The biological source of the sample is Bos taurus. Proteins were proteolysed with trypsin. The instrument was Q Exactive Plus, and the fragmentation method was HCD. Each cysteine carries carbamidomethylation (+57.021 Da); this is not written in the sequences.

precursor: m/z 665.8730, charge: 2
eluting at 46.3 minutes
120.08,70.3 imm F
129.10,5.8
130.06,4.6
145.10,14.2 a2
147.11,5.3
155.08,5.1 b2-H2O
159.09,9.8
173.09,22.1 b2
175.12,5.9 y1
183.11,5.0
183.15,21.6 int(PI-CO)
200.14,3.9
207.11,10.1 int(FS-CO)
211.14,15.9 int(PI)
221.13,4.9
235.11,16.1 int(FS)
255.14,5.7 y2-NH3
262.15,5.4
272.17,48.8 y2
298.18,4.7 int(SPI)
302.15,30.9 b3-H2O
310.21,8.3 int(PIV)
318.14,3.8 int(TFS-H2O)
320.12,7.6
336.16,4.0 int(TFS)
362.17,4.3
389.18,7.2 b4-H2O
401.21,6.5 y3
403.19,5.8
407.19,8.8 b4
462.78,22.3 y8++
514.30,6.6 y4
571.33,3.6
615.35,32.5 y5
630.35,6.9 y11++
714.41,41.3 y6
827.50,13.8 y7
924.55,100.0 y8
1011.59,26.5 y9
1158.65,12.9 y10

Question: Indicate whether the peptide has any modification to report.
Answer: Nope.

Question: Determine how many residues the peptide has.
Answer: A total of 12 residues.

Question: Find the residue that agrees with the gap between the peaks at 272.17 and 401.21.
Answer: It works out to 129.04, which fits glutamate (E) (residue mass 129.04).

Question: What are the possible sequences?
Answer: ATFSPIVTLEPR
Confidence: secure, 99%

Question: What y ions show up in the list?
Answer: y1, y2, y3, y4, y5, y6, y7, y8, y9, y10 and y11.

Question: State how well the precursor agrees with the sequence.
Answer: Against the calculated m/z of 665.8719, the error is +1.6 ppm.

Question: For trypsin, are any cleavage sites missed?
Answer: No site was missed.

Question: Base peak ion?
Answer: m/z 924.55 is due to y8, that is, the last 8 residues (PIVTLEPR), charge 1+.